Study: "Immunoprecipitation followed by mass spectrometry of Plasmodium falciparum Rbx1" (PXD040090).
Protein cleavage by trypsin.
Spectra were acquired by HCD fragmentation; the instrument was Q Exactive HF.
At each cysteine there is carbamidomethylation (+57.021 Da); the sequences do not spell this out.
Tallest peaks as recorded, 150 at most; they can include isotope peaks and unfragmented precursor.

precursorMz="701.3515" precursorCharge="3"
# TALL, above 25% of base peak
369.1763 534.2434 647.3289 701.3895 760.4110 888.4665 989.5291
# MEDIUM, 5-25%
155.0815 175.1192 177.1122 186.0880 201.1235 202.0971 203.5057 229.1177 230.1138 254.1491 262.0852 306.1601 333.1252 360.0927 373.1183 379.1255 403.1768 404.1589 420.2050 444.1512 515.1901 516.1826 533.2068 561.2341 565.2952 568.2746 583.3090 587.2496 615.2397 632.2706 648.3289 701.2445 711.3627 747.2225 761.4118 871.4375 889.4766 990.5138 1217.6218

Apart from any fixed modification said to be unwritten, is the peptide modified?
Yes, this peptide has oxidation on M3.

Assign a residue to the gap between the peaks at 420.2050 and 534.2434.
The peaks are 114.0384 apart, matching asparagine (N) with residue mass 114.0429.

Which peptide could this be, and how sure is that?
VEM[+15.9949]NAAPGVDLTQLLNNMR [very high]

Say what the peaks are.
* 155.0815 = internal PG
* 175.1192 = y_1
* 186.0880 = internal NA
* 201.1235 = a_2
* 229.1177 = b_2
* 230.1138 = internal TQ
* 254.1491 = internal PGV
* 262.0852 = internal M[+15.9949]N
* 306.1601 = y_2
* 333.1252 = internal M[+15.9949]NA
* 369.1763 = internal PGVD
* 403.1768 = y_3-NH3
* 404.1589 = internal M[+15.9949]NAA
* 420.2050 = y_3
* 534.2434 = y_4
* 561.2341 = b_5
* 568.2746 = b_6-CH4SO
* 583.3090 = internal PGVDLT
* 615.2397 = b_6-NH3
* 632.2706 = b_6
* 647.3289 = y_5
* 648.3289 = y_5+i
* 760.4110 = y_6
* 761.4118 = y_6+i
* 871.4375 = y_7-NH3
* 888.4665 = y_7
* 889.4766 = y_7+i
* 989.5291 = y_8
* 1217.6218 = y_10

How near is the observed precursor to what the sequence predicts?
The theoretical m/z is 701.3505, which gives an error of +1.5 ppm.